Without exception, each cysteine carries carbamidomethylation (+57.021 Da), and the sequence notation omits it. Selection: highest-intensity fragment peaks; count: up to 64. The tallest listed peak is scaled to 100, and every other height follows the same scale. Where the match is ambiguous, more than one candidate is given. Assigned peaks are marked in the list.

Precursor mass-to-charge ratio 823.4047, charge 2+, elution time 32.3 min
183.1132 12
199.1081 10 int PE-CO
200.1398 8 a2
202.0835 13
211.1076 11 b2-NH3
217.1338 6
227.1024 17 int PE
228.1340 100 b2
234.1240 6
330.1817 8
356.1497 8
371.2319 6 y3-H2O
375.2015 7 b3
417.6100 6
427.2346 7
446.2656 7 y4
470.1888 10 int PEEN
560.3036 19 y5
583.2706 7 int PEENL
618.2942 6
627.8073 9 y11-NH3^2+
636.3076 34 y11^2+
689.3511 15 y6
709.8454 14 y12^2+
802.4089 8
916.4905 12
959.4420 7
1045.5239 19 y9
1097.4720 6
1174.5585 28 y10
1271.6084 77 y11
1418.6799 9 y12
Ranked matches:
1) LNFPEENLENGEIK	firm, 99%
Mods: none
Elemental formula: C72H112N18O26
Monoisotopic mass: 1644.7995 Da
Error: -2.8 ppm
Bond coverage: 7 of 13
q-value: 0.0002
Neutral mass: 1644.795 Da

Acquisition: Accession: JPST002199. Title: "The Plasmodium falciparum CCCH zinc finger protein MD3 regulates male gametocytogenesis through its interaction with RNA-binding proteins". BioID proximity labelling in gametocytes, streptavidin enrichment of biotinylated proteins, then LC-MS/MS proteomics. The sample: organism: Plasmodium falciparum. Proteins were proteolysed with trypsin. The technique used to fragment the peptides was HCD.